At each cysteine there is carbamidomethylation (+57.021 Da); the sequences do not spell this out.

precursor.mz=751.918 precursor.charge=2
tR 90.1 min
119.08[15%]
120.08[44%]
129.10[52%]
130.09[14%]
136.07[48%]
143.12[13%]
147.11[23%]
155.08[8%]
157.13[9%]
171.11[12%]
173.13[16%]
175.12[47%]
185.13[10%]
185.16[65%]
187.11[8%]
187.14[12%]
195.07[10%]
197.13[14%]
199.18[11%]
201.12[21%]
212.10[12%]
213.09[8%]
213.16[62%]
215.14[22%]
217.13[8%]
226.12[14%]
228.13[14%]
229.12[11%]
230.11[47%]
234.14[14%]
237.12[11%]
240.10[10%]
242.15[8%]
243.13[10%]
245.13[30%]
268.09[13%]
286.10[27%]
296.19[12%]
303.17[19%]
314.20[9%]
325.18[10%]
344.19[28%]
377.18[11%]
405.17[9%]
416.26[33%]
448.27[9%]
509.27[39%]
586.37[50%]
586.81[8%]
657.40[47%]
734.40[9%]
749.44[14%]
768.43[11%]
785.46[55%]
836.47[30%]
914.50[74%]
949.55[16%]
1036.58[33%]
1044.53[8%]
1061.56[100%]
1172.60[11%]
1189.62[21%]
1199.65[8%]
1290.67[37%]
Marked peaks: 175.12 [y1 +R]; 303.17 [y2 +Q]; 416.26 [y3 +L]; 657.40 [y6 +AGI]; 785.46 [y7 +Q]; 914.50 [y8 +E]; 1061.56 [y9 +F]; 1189.62 [y10 +Q]; 1290.67 [y11 +T]; 213.16 [b2 +VL]; 314.20 [b3 +T]; 768.43 [y7-NH3]; 1172.60 [y10-NH3]; 296.19 [b3-H2O]; 185.16 [a2]; 143.12 [GI-CO internal]; 171.11 [GI internal]; 187.14 [LT-CO internal]; 197.13 [LT-H2O internal]; 212.10 [TQ-H2O internal]; 215.14 [LT internal]; 230.11 [TQ internal]; 242.15 [LQ internal]; 377.18 [TQF internal]; 405.17 [QFE internal]; 120.08 [immonium F]
Match: VLTQFEQAGILQR 0.99
Mods: none | Molecular formula: C67H111N19O20 | Calculated mass: 1501.8253 Da | Intensity explained: 55% | Residues the ladder does not order: V1-L2, A8-I10
Probably co-isolated: DSTYSLSSTLTLSK, 2+, precursor 751.88. Ions: 147.11 [y1]; 234.14 [y2]; 448.27 [y4]; 749.44 [y7]; 836.47 [y8]; 949.55 [y9]; 1036.58 [y10]

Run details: Digestion: trypsin. Instrument and fragmentation method: Q Exactive Plus, HCD.